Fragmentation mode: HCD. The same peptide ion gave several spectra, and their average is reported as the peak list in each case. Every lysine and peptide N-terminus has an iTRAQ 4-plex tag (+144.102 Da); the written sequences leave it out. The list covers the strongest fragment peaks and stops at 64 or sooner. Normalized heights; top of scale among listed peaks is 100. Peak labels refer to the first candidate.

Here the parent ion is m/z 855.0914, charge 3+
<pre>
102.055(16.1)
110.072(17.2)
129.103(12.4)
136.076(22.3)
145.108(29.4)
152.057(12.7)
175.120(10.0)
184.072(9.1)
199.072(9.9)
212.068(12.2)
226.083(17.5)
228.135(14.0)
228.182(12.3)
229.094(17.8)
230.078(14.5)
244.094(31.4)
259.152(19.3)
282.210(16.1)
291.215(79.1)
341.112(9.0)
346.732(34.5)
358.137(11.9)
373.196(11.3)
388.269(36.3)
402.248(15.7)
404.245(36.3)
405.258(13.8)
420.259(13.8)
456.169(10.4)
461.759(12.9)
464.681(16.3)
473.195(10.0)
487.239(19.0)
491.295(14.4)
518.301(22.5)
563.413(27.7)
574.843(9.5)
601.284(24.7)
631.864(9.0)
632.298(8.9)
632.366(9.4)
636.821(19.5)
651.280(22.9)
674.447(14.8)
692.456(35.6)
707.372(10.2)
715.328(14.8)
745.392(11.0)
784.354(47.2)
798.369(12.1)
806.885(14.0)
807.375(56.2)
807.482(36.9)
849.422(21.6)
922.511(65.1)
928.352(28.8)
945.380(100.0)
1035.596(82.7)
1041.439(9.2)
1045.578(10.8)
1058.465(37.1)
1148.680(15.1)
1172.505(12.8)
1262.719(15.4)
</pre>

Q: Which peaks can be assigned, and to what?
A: y1+ +K = 291.215, y2+ +K = 563.413, y2++ = 282.210, y3+ +E = 692.456, y3++ = 346.732, y4+ +D = 807.482, y4++ = 404.245, y5+ +D = 922.511, y5++ = 461.759, y6+ +I = 1035.596, y6++ = 518.301, y7+ +I = 1148.680, y7++ = 574.843, y8+ +N = 1262.719, y8++ = 631.864, b1+ +N = 259.152, b2+ +N = 373.196, b3+ +N = 487.239, b4+ +N = 601.284, b5+ +N = 715.328, b7+ +DD = 945.380, b8+ +I = 1058.465, b9+ +N = 1172.505, y3-H2O+ = 674.447, b7-NH3+ = 928.352, b8-NH3+ = 1041.439, parent-NH3+++ = 849.422, internal NE-H2O = 226.083, internal IN = 228.135, internal NN = 229.094, internal ND = 230.078, internal NE = 244.094, internal NEN = 358.137, internal EK = 402.248, internal IDDE = 473.195, internal DDEK = 632.298, imm. E = 102.055, cleaved tag = 145.108, y8++ M+1 = 632.366

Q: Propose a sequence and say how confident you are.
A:
- NNNNNDDINENIIDDEKK: near certain, 99%

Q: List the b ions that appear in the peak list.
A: b1, b2, b3, b4, b5, b7, b8 and b9.

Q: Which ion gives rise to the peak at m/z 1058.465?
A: The peak at m/z 1058.465 comes from b8+, that is, the first 8 residues (NNNNNDDI), charge 1+.

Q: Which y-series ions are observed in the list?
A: y1, y2, y3, y4, y5, y6, y7 and y8.